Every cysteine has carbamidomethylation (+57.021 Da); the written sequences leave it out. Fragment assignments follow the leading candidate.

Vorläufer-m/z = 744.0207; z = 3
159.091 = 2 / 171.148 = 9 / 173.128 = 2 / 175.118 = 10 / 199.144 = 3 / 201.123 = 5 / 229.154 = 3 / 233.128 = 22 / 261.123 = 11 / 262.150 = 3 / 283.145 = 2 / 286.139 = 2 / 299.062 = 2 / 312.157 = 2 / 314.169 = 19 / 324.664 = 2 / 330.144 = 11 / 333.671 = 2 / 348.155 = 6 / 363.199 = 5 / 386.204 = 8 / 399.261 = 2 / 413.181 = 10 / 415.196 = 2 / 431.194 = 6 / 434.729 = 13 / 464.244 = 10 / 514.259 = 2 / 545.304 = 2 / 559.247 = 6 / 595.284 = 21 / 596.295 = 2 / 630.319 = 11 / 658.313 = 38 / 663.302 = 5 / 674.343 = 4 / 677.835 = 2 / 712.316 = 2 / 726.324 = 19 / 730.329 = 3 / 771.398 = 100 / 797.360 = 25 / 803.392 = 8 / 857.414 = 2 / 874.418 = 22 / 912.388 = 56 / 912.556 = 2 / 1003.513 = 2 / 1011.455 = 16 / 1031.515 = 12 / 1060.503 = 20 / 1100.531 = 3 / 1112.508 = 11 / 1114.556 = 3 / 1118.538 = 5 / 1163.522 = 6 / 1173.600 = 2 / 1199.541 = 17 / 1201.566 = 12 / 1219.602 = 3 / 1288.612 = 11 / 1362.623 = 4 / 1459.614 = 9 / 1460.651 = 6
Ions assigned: 175.118 = y1, 262.150 = y2, 363.199 = y3, 464.244 = y4, 595.284 = y5, 726.324 = y6, 797.360 = y7, 912.388 = y8, 1011.455 = y9, 1112.508 = y10, 1199.541 = y11, 730.329 = y13^2, 559.247 = b5, 658.313 = b6, 771.398 = b7, 386.204 = b7^2, 434.729 = b8^2, 1031.515 = b9, 1118.538 = b10, 1219.602 = b11, 1100.531 = b10-H2O, 1201.566 = b11-H2O, 630.319 = a6, 1003.513 = a9, 173.128 = internal-TV-CO, 201.123 = internal-TV, 233.128 = internal-PY-CO, 261.123 = internal-PY, 286.139 = internal-VDA, 330.144 = internal-PYS-H2O, 348.155 = internal-PYS
Interpretation: RDETGVLPYSTVDAMMTTSR
Conf.: near certain
Mods: none
Chemical formula: C92H152N26O34S2
Calculated mass: 2229.0406 Da
Mass error: -0.1 ppm
Explained intensity: 72%
Bond coverage: 15 of 19
Protein match: Cytochrome p450 superfamily protein (TGGT1_315770, S7UM31)
Protein's organism: Toxoplasma gondii
Residues whose order the peaks leave open: R1-G5

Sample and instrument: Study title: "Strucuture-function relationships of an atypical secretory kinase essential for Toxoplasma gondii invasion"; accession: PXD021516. The sample was obtained from Toxoplasma gondii GT1. The peptides result from digestion with trypsin. Instrument = Q Exactive Plus.